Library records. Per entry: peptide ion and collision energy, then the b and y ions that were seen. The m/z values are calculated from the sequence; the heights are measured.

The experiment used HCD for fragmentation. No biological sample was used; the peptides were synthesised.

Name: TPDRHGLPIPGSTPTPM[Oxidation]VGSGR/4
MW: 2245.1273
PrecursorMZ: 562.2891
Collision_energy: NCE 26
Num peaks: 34
175.119 39 y1
199.108 75 b2
232.140 15 y2
311.652 13 y6++
319.172 37 y3
332.662 62 b6++
360.179 999 y7++
376.194 250 y4
389.204 383 b7++
437.730 337 b8++
459.229 146 y9++
475.262 229 y5
494.272 720 b9++
509.753 26 y10++
509.935 39 b15+++
542.286 63 b16+++
542.799 23 b10++
553.269 72 y11++
571.309 75 b11++
607.295 27 b5
614.825 118 b12++
622.298 309 y6
630.306 117 y13++
643.328 64 b19+++
664.316 27 b6
665.349 410 b13++
686.848 26 y14++
719.350 529 y7
764.399 383 b15++
777.400 443 b7
820.398 41 y8
886.443 53 b17++
917.451 96 y9
987.537 346 b9

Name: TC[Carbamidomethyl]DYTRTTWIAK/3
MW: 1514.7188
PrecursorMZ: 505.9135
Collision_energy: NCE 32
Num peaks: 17
147.113 536 y1
218.150 556 y2
262.086 158 b2
331.234 153 y3
377.113 30 b3
438.259 21 y7++
449.690 29 b7++
488.782 145 y8++
517.313 68 y4
570.314 457 y9++
618.361 35 y5
627.828 999 y10++
707.843 658 y11++
719.409 31 y6
898.372 103 b7
999.420 32 b8
1185.499 71 b9

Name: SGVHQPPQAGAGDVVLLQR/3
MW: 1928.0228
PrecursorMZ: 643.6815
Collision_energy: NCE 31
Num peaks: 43
145.061 15 b2
175.119 158 y1
244.129 27 b3
265.176 6 y4++
303.178 185 y2
303.653 78 b6++
314.711 17 y5++
352.180 155 b7++
364.245 11 y6++
381.188 109 b4
416.209 323 b8++
416.262 367 y3
451.728 244 b9++
480.238 334 b10++
509.247 530 b5
515.757 131 b11++
529.346 756 y4
544.268 61 b12++
549.817 6 y11++
601.781 239 b13++
606.299 203 b6
628.414 999 y5
651.315 72 b14++
662.373 28 y13++
700.849 26 b15++
703.352 57 b7
710.899 79 y14++
727.482 360 y6
757.392 11 b16++
831.411 230 b8
842.509 231 y7
899.531 671 y8
902.448 142 b9
959.469 111 b10
970.568 157 y9
1027.589 332 y10
1030.506 41 b11
1087.528 27 b12
1098.627 223 y11
1202.555 85 b13
1226.685 14 y12
1301.623 18 b14
1400.692 7 b15

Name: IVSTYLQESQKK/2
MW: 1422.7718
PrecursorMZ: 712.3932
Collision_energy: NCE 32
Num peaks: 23
147.113 84 y1
213.160 519 b2
275.208 78 y2
300.192 98 b3
401.239 15 b4
403.266 42 y3
430.745 35 y7++
490.298 219 y4
512.277 114 y8++
562.801 108 y9++
564.303 41 b5
606.317 515 y10++
619.341 197 y5
639.340 5 b11++
655.851 190 y11++
677.387 12 b6
747.400 287 y6
860.484 439 y7
934.488 7 b8
1023.547 307 y8
1124.595 207 y9
1211.627 999 y10
1310.695 60 y11

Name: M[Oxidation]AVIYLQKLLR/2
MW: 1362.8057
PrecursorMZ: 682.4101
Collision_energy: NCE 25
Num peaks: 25
175.119 132 y1
219.080 383 b2
288.203 91 y2
318.148 999 b3
401.287 111 y3
431.232 220 b4
467.298 42 y7++
523.840 123 y8++
529.382 103 y4
538.812 4 b9++
573.374 298 y9++
594.296 105 b5
595.354 5 b10++
608.892 39 y10++
657.441 226 y5
707.380 53 b6
770.525 264 y6
835.438 24 b7
933.588 582 y7
963.533 15 b8
1046.672 613 y8
1076.617 29 b9
1145.740 143 y9
1189.701 39 b10
1216.778 23 y10

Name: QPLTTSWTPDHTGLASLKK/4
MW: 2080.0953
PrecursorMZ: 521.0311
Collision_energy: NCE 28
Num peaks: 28
147.113 73 y1
273.684 20 y5++
275.208 28 y2
339.203 7 b3
389.556 132 y11+++
409.261 6 y8++
475.324 49 y4
477.790 127 y9++
485.265 9 y13+++
535.304 46 y10++
541.298 21 b5
546.361 41 y5
547.958 18 y15+++
583.830 999 y11++
619.335 8 y17+++
628.330 77 b6
634.354 438 y12++
683.325 6 b12++
716.466 54 y7
727.394 139 y13++
768.378 69 b14++
770.910 109 y14++
814.409 41 b7
817.514 47 y8
821.433 49 y15++
871.957 9 y16++
954.573 23 y9
1166.653 20 y11

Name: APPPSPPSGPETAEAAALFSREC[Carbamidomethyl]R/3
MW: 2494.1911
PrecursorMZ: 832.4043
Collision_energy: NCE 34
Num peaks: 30
169.097 657 b2
175.119 114 y1
266.150 195 b3
335.150 293 y2
363.203 37 b4
450.235 66 b5
464.192 43 y3
590.798 87 y10++
620.293 35 y4
655.320 12 y11++
690.838 19 y12++
707.325 26 y5
741.362 100 y13++
854.394 149 y6
854.410 149 y15++
882.920 159 y16++
926.436 188 y17++
967.478 54 y7
974.963 519 y18++
1014.489 83 b11
1023.489 941 y19++
1038.515 21 y8
1067.005 356 y20++
1109.552 20 y9
1115.531 800 y21++
1115.537 800 b12
1164.058 999 y22++
1180.589 55 y10
1380.669 10 y12
1481.717 19 y13

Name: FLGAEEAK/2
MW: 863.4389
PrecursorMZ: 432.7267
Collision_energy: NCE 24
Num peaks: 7
147.113 559 y1
218.150 84 y2
261.160 205 b2
389.218 71 b4
476.235 70 y4
604.294 999 y6
717.378 250 y7

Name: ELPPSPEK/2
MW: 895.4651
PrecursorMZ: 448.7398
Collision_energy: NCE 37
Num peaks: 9
147.113 245 y1
243.134 94 b2
276.155 82 y2
279.150 157 y5++
327.676 525 y6++
373.208 999 y3
460.240 318 y4
557.293 876 y5
654.346 871 y6

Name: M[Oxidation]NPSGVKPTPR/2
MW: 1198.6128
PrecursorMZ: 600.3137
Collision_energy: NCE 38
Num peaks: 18
175.119 43 y1
262.086 316 b2
272.172 83 y2
299.687 23 y5++
359.138 30 b3
373.219 21 y3
377.732 28 y7++
421.248 112 y8++
469.775 745 y9++
470.272 898 y4
526.796 59 y10++
598.367 260 y5
602.260 24 b6
697.436 70 y6
754.457 255 y7
841.489 305 y8
938.542 999 y9
1052.585 42 y10

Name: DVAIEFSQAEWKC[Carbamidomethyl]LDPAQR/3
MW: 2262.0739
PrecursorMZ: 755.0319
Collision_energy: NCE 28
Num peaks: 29
175.119 47 y1
215.103 512 b2
236.137 10 y4++
286.140 706 b3
374.215 19 y3
399.224 115 b4
471.267 834 y4
494.256 45 y8++
528.266 55 b5
586.294 90 y5
587.295 62 y9++
651.817 34 y10++
675.335 22 b6
687.335 57 y11++
699.378 46 y6
751.364 48 y12++
762.367 7 b7
794.880 295 y13++
859.409 165 y7
868.415 529 y14++
932.936 999 y15++
961.463 7 b9
980.959 9 b17++
987.504 66 y8
989.478 393 y16++
1024.997 521 y17++
1173.583 57 y9
1302.626 35 y10
1373.663 21 y11

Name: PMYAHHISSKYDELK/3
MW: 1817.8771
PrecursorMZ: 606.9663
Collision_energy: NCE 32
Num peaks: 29
147.113 270 y1
229.101 391 b2
260.197 342 y2
369.163 299 b6++
389.239 88 y3
392.164 110 b3
425.705 88 b7++
463.201 113 b4
469.221 28 b8++
485.248 92 y8++
504.266 94 y4
541.790 26 y9++
600.260 270 b5
610.320 250 y10++
658.316 72 b11++
667.330 219 y5
678.849 335 y11++
714.367 227 y12++
715.830 104 b12++
737.319 260 b6
780.351 93 b13++
795.899 999 y13++
850.403 80 b7
861.419 820 y14++
882.457 141 y7
937.435 23 b8
969.489 609 y8
1082.573 361 y9
1219.632 222 y10

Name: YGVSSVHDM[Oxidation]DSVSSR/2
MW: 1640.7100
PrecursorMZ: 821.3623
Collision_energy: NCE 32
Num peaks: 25
175.119 167 y1
221.092 441 b2
262.151 65 y2
320.160 274 b3
349.183 300 y3
407.193 153 b4
494.225 85 b5
525.219 828 y9++
535.283 847 y5
574.754 216 y10++
593.293 76 b6
618.270 209 y11++
650.310 170 y6
661.786 773 y12++
711.320 245 y13++
730.352 295 b7
739.831 384 y14++
797.346 336 y7
845.379 209 b8
912.373 577 y8
1049.432 999 y9
1107.441 67 b10
1148.500 236 y10
1235.532 218 y11
1322.564 199 y12

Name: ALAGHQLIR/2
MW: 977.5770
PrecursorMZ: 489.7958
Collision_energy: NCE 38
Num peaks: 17
175.119 724 y1
185.128 414 b2
256.166 23 b3
288.203 75 y2
313.187 30 b4
333.706 378 y5++
362.217 211 y6++
397.735 241 y7++
401.287 210 y3
450.246 24 b5
454.277 76 y8++
529.346 502 y4
578.305 32 b6
666.405 189 y5
723.426 518 y6
794.463 999 y7
907.547 55 y8